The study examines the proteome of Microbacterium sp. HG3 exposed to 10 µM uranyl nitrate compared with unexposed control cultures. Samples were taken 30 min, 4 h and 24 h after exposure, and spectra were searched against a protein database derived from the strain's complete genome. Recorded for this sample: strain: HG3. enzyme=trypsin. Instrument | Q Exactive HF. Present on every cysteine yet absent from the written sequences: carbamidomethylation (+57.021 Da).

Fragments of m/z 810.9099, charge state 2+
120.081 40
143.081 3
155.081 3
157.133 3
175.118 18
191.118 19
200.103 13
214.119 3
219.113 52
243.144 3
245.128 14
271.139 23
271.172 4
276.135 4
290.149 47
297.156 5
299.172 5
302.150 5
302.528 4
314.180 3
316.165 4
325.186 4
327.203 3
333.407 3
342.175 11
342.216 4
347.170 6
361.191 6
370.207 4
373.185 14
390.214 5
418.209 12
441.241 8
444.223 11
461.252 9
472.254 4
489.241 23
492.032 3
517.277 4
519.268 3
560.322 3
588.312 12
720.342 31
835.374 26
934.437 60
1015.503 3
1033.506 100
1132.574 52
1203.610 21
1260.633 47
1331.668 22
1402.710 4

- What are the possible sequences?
  FAAAGAVVVDNSSAWR 99%

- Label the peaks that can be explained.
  [(120.081, "Imm-F"), (143.081, "internal AA"), (175.118, "y1+"), (191.118, "a2+"), (200.103, "internal AAG"), (214.119, "internal AAA"), (219.113, "b2+"), (271.139, "internal AAAG"), (290.149, "b3+"), (299.172, "internal AGAV"), (327.203, "internal GAVV"), (361.191, "b4+"), (390.214, "a5+"), (418.209, "b5+"), (461.252, "a6+"), (489.241, "b6+"), (519.268, "y4+"), (560.322, "a7+"), (588.312, "b7+"), (720.342, "y6+"), (835.374, "y7+"), (934.437, "y8+"), (1033.506, "y9+"), (1132.574, "y10+"), (1203.610, "y11+"), (1260.633, "b14+"), (1331.668, "y13+"), (1402.710, "y14+")]

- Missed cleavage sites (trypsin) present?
  There are none.

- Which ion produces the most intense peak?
  The peak at m/z 1033.506 belongs to y9+, i.e. the last 9 residues (VVDNSSAWR), charge 1+.